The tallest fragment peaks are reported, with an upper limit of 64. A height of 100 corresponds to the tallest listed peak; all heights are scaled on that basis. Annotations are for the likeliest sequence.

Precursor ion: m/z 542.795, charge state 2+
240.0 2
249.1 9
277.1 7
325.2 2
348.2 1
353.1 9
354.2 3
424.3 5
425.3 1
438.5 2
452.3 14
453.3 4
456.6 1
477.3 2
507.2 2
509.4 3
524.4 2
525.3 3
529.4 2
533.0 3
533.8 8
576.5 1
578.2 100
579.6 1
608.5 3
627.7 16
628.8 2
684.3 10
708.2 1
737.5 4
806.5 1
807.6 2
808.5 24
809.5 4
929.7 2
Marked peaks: 509.4 -> y5 | 608.5 -> y6 +V | 737.5 -> y7 +E | 808.5 -> y8 +A | 277.1 -> b2 +YL | 477.3 -> b4 +AE | 452.3 -> y9-H2O 2+ | 249.1 -> a2 | 533.8 -> precursor-H2O 2+ | 809.5 -> y8 isotope
Peptide: YLAEVATGEK(+4) (very high)
Monoisotopic mass: 1083.5750 Da | Matched intensity: 30% | Cleavages seen: 4 of 9 | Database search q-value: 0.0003 | Protein match: 14-3-3 protein gamma (YWHAG, P61981) | Position in protein: 133-142 | Species: Homo sapiens | Precursor neutral mass: 1083.575 Da | Order taken from the database: Y1-L2, A6-K10

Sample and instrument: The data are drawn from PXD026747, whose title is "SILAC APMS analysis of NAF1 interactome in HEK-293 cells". Organism(s): Homo sapiens. Experimental condition: strain: Flp-In T-REx 293; material: cells; time: 3 h induction. Proteolytic enzyme: trypsin. MS used: LTQ Orbitrap Elite. The fragment scans are low resolution (about ±0.5 m/z).